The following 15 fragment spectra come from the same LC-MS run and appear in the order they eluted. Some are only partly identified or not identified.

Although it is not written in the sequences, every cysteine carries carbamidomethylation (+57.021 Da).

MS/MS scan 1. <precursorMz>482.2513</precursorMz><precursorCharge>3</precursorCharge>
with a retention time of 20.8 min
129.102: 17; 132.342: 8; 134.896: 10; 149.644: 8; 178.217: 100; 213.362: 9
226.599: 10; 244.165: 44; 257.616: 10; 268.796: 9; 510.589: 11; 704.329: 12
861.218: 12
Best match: K[+114.0429]EQIKSSGNDPK
Estimated confidence: 0.35
Other contenders: KEQIK[+114.0429]SSGNDPK (0.25)
Same sequence; the site is what is uncertain.
Measured neutral mass: 1443.732 Da
Assignments (first sequence):
ion	m/z
y1-H2O	129.10
y2	244.17
y7	704.33

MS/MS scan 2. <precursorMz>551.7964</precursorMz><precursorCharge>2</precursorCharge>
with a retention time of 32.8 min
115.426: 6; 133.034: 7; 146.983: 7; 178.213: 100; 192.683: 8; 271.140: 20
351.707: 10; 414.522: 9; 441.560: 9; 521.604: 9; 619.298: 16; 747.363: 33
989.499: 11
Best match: IK[+114.0429]QIESDR
Estimated confidence: 0.90
Other contenders: none close
Modified residues: a diglycine remnant of ubiquitin on K2
Matched intensity: 24%
Measured neutral mass: 1101.578 Da
Assignments:
ion	m/z
y5	619.30
y6	747.36
y7	989.50

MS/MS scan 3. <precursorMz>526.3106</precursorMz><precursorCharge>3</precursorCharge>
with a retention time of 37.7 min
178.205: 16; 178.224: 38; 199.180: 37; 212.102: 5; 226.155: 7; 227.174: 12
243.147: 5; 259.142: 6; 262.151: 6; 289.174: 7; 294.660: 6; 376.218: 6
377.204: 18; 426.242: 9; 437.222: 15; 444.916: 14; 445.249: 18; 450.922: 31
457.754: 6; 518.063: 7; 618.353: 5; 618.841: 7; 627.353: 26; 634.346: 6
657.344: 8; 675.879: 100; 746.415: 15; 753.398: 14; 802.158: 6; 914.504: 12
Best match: LLPPKNPATK[+114.0429]QQK
Estimated confidence: 0.80
Other contenders: LLPPKNPATKQQK[+114.0429] (0.05)
Same sequence; the site is what is uncertain.
Measured neutral mass: 1575.910 Da
Assignments (first sequence):
ion	m/z
a2	199.18
internal-NP	212.10
internal-PK	226.16
b2	227.17
y11^3+	450.92
y7^2+	457.75
y10-H2O^2+	618.35
y10-NH3^2+	618.84
y10^2+	627.35
y11^2+	675.88
y5	746.42
y7	914.50

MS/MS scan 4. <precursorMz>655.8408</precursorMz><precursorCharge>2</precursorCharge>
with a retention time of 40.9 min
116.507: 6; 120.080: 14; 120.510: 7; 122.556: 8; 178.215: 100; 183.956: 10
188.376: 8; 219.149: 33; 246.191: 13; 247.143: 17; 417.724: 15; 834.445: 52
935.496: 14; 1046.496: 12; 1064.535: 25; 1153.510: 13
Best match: FVETPGQK[+114.0429]YK
Estimated confidence: 0.70
Other contenders: FVETPGQKYK[+114.0429] (0.20)
Same sequence; the site is what is uncertain.
Measured neutral mass: 1309.667 Da
Assignments (first sequence):
ion	m/z
F immonium	120.08
a2	219.15
b2	247.14
y6^2+	417.72
y6	834.45
y7	935.50
y8	1064.54

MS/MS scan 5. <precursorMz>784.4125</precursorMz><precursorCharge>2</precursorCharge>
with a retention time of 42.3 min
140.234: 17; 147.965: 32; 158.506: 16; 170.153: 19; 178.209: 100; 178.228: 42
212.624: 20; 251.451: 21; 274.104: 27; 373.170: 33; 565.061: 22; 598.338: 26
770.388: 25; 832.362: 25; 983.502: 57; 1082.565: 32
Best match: SGEVLVNVK[+114.0429]EHSR
Estimated confidence: 0.90
Other contenders: none close
Modified residues: a diglycine remnant of ubiquitin on K9
Matched intensity: 39%
Measured neutral mass: 1566.810 Da
Assignments:
ion	m/z
b3	274.10
b4	373.17
y9^2+	598.34
y5	770.39
y7	983.50
y8	1082.57

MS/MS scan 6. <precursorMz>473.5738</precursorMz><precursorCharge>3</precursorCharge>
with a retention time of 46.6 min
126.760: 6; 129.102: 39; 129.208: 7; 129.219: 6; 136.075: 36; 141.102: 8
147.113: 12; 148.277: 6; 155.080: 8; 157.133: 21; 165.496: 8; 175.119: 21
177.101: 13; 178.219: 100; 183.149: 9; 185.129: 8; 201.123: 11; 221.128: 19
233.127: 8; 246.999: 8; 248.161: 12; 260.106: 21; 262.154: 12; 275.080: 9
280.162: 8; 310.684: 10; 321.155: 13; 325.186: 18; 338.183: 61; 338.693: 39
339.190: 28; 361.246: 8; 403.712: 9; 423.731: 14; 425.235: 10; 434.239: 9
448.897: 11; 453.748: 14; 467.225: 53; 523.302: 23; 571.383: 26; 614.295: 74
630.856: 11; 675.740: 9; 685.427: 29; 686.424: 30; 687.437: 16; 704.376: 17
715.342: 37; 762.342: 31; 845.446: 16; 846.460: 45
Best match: KK[+114.0429]EGFTFEYR
Estimated confidence: 0.90
Other contenders: K[+114.0429]KEGFTFEYR (0.05)
Same sequence; the site is what is uncertain.
Modified residues: a diglycine remnant of ubiquitin on K2
Matched intensity: 29%
Measured neutral mass: 1417.700 Da
Assignments (first sequence):
ion	m/z
Y immonium	136.08
y1	175.12
y2-NH3	321.16
y2	338.18
y3	467.23
y4	614.30
b5	704.38
y5	715.34

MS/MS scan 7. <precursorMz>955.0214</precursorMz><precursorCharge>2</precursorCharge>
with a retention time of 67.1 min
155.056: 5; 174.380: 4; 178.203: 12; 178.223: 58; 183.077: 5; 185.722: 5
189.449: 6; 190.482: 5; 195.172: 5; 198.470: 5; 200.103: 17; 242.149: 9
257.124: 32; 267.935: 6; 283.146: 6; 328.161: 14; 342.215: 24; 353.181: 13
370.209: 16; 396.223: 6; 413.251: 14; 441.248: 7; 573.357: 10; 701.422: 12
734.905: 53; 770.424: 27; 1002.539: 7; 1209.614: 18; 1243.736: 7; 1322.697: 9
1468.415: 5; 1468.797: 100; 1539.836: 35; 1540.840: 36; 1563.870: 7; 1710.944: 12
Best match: AQGIAPEDK[+114.0429]AIQAELLK
Estimated confidence: 0.85
Other contenders: none close
Modified residues: a diglycine remnant of ubiquitin on K9
Matched intensity: 67%
Measured neutral mass: 1908.028 Da
Assignments:
ion	m/z
b2-NH3	183.08
b2	200.10
internal-IQ	242.15
b3	257.12
a4	342.22
b4-NH3	353.18
b4	370.21
a5	413.25
b5	441.25
y5	573.36
y6	701.42
y12^2+	734.91
y13^2+	770.42
y12	1468.80
y13	1539.84
y13 M+1	1540.84

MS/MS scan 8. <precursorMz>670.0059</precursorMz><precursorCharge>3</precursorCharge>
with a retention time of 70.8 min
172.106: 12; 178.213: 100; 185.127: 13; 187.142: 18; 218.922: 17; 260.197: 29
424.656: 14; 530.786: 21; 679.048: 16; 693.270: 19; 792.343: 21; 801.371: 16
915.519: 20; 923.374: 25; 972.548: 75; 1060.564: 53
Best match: VPDSTYEMIGGLDK[+114.0429]QIK
Estimated confidence: 0.85
Other contenders: none close
Modified residues: a diglycine remnant of ubiquitin on K14
Matched intensity: 40%
Measured neutral mass: 2006.996 Da
Assignments:
ion	m/z
y2	260.20
internal-PDSTYE	693.27
b7	792.34
y7	915.52
b8	923.37
y8	972.55

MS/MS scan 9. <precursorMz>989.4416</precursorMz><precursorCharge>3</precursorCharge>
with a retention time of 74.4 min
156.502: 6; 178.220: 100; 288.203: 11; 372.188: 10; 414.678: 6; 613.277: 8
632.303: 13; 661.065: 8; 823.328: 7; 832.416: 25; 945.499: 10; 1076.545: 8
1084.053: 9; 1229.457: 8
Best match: SWK[+114.0429]EPCQVQSCQEEMISLGDGDIR
Estimated confidence: 0.60
Other contenders: none close
Measured neutral mass: 2965.303 Da
Assignments:
ion	m/z
y2	288.20
internal-PCQVQ	613.28
y6	632.30
y8	832.42
y9	945.50
y10	1076.55

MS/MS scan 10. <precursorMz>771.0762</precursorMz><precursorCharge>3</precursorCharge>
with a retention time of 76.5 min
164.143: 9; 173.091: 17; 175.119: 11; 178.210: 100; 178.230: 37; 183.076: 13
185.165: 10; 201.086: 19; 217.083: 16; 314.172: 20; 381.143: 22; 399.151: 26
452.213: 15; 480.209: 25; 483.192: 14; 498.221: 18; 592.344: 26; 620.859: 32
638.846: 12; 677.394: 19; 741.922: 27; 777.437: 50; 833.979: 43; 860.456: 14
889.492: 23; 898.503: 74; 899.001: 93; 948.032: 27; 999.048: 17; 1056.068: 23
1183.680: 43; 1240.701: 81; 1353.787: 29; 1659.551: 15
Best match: EADTVELAELGPLLEEK[+114.0429]GKR
Estimated confidence: 0.65
Other contenders: EADTVELAELGPLLEEKGK[+114.0429]R (0.35)
Same sequence; the site is what is uncertain.
Measured neutral mass: 2310.207 Da
Assignments (first sequence):
ion	m/z
a2	173.09
y1	175.12
b2-H2O	183.08
b2	201.09
internal-DT	217.08
internal-ELA	314.17
b4-H2O	399.15
b5-H2O	498.22
y9^2+	592.34
y10^2+	620.86
y11^2+	677.39
y12^2+	741.92
y13^2+	777.44
y14^2+	833.98
y6	860.46
y15-H2O^2+	889.49
y15^2+	898.50
y15^2+ M+1	899.00
y16^2+	948.03
y18^2+	1056.07
y9	1183.68
y10	1240.70
y11	1353.79

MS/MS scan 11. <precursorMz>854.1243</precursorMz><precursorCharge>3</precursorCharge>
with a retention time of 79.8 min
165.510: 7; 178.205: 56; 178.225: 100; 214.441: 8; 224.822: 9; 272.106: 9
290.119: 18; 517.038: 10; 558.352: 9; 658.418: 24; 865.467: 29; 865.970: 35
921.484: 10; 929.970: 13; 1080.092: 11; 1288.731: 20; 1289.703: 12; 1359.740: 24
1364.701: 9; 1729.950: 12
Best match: MGTLVSLEPSSVASDVSK[+114.0429]PVLTTK
Estimated confidence: 0.60
Other contenders: none close
Measured neutral mass: 2559.351 Da
Assignments:
ion	m/z
b3-H2O	272.11
b3	290.12
y6	658.42
y16^2+	865.47
y16^2+ M+1	865.97
y17-NH3^2+	921.48
y11	1288.73
y12	1359.74
y16	1729.95

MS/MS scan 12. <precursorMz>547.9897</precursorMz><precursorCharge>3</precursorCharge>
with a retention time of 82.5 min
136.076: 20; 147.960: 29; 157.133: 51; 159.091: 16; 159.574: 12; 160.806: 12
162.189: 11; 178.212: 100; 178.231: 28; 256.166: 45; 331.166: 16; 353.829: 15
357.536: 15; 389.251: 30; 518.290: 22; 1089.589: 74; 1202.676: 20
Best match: AIAALISEK[+114.0429]LETLR
Estimated confidence: 0.90
Other contenders: none close
Modified residues: a diglycine remnant of ubiquitin on K9
Matched intensity: 47%
Measured neutral mass: 1640.947 Da
Assignments:
ion	m/z
a2	157.13
b3	256.17
y3	389.25
y4	518.29
y8	1089.59
y9	1202.68

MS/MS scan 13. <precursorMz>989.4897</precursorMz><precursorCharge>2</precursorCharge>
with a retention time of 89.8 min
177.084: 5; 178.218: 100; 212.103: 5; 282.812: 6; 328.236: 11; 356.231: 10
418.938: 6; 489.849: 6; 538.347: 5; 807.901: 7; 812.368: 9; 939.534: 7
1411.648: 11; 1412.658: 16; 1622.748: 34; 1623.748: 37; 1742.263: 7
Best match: K[+114.0429]IPNPDFFEDLEPFR
Estimated confidence: 0.60
Other contenders: none close
Measured neutral mass: 1976.965 Da
Assignments:
ion	m/z
a2	328.24
b2	356.23
y11	1411.65
b11-H2O	1412.66
y13	1622.75
y13 M+1	1623.75

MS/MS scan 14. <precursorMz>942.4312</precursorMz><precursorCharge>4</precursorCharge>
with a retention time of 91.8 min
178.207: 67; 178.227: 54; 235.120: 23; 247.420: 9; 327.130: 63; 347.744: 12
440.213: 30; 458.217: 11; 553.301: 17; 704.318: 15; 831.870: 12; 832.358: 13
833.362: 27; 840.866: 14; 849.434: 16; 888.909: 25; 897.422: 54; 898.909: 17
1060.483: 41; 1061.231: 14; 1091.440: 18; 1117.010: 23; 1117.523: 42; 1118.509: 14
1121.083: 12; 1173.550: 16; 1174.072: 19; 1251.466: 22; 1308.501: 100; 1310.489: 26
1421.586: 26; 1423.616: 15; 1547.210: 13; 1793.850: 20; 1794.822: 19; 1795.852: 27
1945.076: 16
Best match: HPCITK[+114.0429]TFFGDDFIPNDILIGCEEEEQENGK
Estimated confidence: 0.90
Other contenders: none close
Modified residues: a diglycine remnant of ubiquitin on K6
Matched intensity: 62%
Measured neutral mass: 3765.696 Da
Assignments:
ion	m/z
b2	235.12
internal-PND	327.13
internal-IPND	440.21
internal-PNDIL	553.30
y6	704.32
b13-H2O^2+	831.87
b13-NH3^2+	832.36
y7	833.36
b13^2+	840.87
b14-NH3^2+	888.91
b14^2+	897.42
b17^2+	1060.48
y9	1091.44
b18^2+	1117.01
y19^2+	1117.52
b19^2+	1173.55
y10	1251.47
y11	1308.50
y12	1421.59
b14	1793.85

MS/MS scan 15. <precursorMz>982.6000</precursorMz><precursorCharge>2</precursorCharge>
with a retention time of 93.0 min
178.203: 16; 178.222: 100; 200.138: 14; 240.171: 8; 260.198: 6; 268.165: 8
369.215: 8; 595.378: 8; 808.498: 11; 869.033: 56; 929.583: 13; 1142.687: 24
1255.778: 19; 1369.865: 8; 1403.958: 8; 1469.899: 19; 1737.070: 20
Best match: NIPGITLLNVSK[+114.0429]LNILK
Estimated confidence: 0.90
Other contenders: none close
Modified residues: a diglycine remnant of ubiquitin on K12
Matched intensity: 54%
Measured neutral mass: 1963.185 Da
Assignments:
ion	m/z
a2	200.14
y2	260.20
internal-IPG	268.17
internal-PGIT	369.22
y15^2+	869.03
y7	929.58
y9	1142.69
y10	1255.78
y12	1469.90
y15	1737.07

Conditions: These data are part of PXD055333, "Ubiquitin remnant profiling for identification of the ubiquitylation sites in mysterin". The analysed material came from Homo sapiens. The study maps ubiquitylation sites in the ubiquitin ligase mysterin by ubiquitin remnant (K-ε-GG) profiling. HEK293T cells transiently expressed FLAG-tagged wild-type mysterin or its RING finger, RZ finger, ATPase, or combined mutants, or an empty mock control, each in duplicate. The protein sample was treated with trypsin for digestion. Instrument: Orbitrap Fusion Lumos, HCD.